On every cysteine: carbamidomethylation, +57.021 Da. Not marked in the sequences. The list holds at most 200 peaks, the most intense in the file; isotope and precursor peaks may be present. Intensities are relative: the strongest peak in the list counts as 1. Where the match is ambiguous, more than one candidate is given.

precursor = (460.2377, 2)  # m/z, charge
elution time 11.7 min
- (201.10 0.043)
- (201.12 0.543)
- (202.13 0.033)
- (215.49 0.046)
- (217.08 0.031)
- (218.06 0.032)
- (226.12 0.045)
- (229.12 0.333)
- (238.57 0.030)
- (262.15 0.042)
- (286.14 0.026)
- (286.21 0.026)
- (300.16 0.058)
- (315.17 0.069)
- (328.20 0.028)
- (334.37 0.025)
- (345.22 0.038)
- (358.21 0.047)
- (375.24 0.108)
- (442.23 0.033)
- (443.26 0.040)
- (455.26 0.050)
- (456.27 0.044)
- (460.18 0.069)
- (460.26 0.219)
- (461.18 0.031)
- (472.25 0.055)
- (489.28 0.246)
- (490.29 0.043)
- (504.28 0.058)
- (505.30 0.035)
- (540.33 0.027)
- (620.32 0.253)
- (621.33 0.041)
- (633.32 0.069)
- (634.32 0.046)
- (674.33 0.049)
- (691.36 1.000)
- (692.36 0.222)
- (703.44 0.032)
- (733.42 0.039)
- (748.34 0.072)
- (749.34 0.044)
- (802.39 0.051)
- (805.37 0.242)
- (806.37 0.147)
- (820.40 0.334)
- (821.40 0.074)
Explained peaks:
mz,ion
375.24,y2
489.28,y3
620.32,y4
691.36,y5
820.40,y6
229.12,b2
300.16,b3
358.21,y2-17
472.25,y3-17
674.33,y5-17
802.39,y6-18
201.12,a2
315.17,int. NK[Lactyl]
202.13,a2+i
621.33,y4+i
692.36,y5+i
821.40,y6+i
Leading candidate: VEAMNK[Lactyl]R
Assignment confidence: leaning, 75%
Other candidates: other (doubtful, 25%)
Precursor neutral mass: 918.461 Da

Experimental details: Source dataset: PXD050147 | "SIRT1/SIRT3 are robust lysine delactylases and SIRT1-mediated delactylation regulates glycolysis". The sample is from Homo sapiens. The sample: strain: HepG2; material: cells; health: hepatoblastoma; genotype: SIRT1 knockout; extract: lysine lactylation peptide enrichment (pan anti-Kla). Protease: trypsin. MS2 spectra: HCD, acquired on Q Exactive HF.